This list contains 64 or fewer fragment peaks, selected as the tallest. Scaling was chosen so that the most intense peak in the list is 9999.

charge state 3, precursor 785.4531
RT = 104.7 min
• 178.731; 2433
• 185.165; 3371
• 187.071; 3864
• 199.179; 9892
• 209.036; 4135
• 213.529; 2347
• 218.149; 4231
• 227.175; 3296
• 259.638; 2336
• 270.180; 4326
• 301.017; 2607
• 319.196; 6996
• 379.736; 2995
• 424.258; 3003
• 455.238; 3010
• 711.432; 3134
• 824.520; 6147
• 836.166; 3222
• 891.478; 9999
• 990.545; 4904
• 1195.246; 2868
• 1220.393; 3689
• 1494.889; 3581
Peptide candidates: {"IISGLALGVLVGEAAVDSGSLITAK": "90%"}
Modifications: none
Calculated monoisotopic mass: 2353.3468 Da
Precursor error: -4.0 ppm
Matched intensity: 56%
Bond coverage: 6 of 24
Taxon: Nitrospira moscoviensis
Neutral mass: 2353.337 Da
Residues whose order the peaks leave open: S3-V9, L10-A15, D17-I22, A24-K25
Peak assignments: 891.478 is y9; 199.179 is a2; 319.196 is y3; 824.520 is b9; 990.545 is y10; 270.180 is internal-LGV; 218.149 is y2; 187.071 is internal-GE; 227.175 is b2

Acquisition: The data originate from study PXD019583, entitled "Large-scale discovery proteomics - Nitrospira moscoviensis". The biological material was derived from Nitrospira moscoviensis. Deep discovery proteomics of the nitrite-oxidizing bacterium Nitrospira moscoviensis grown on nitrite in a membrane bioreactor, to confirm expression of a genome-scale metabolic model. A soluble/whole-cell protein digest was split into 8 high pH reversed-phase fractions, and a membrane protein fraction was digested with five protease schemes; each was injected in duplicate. Conditions of this sample: run type: fraction series; strain: M-1; genome: NZ_CP011801.1; material: cells; medium: NOB mineral salts medium with nitrite; setting: membrane bioreactor, steady state; extract: soluble protein fraction, high pH reversed-phase fractionated; fraction: high pH fraction 2. Proteins were cut into peptides with trypsin. The instrument in this experiment was Q Exactive.